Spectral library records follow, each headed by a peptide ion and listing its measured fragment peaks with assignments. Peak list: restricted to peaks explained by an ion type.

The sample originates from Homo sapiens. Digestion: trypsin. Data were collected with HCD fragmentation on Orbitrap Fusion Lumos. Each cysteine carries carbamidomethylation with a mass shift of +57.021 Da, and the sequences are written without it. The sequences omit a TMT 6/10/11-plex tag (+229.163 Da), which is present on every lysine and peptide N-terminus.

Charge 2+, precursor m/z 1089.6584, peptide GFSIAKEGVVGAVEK
230.170 100 cleaved tag
376.275 51 y1
434.260 18 b2
505.320 40 y2
521.296 31 b3
604.386 21 y3
634.372 27 b4
705.417 20 b5
732.450 46 y5
831.517 25 y6
987.602 41 y8
1062.669 14 b6
1081.144 55 parent-17^2+
1116.644 22 y9
1191.715 33 b7
1248.735 19 b8
1347.784 18 b9
1446.896 19 b10
Reliability: very high

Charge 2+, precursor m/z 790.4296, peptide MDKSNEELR
175.118 75 y1
230.169 86 cleaved tag
271.173 15 y2-17
288.202 96 y2
417.243 27 y3
476.235 40 b2
552.810 71 y7^2+
646.829 25 b7^2+
703.369 24 b8^2+
781.423 40 parent-18^2+
781.911 100 parent-17^2+
1104.625 29 y7
1163.605 20 b6
1219.634 16 y8
1292.640 51 b7
1405.725 20 b8
Reliability: high

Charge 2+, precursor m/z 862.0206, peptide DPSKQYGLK
230.170 22 cleaved tag
345.197 19 b1
376.276 12 y1
546.380 5 y3
589.332 2 b6^2+
597.888 2 y6^2+
670.408 2 int(PSKQ)
674.393 3 b8^2+
680.914 2 y8-18^2+
689.926 100 y8^2+
709.443 5 y4
833.471 3 int(PSKQY)
837.494 3 y5
853.010 4 parent-18^2+
853.499 5 parent-17^2+
886.539 3 b4
1014.601 4 b5
1177.661 3 b6
1234.695 2 b7
1347.754 4 b8
1378.843 15 y8
Reliability: very high

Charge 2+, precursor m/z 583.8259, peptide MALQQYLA
136.075 100 Imm-Y
203.139 11 y2
230.169 63 cleaved tag
361.210 10 b1
432.247 47 b2
545.331 62 b3
645.391 8 a4
673.391 49 b4
773.451 11 a5
801.448 50 b5
Reliability: very high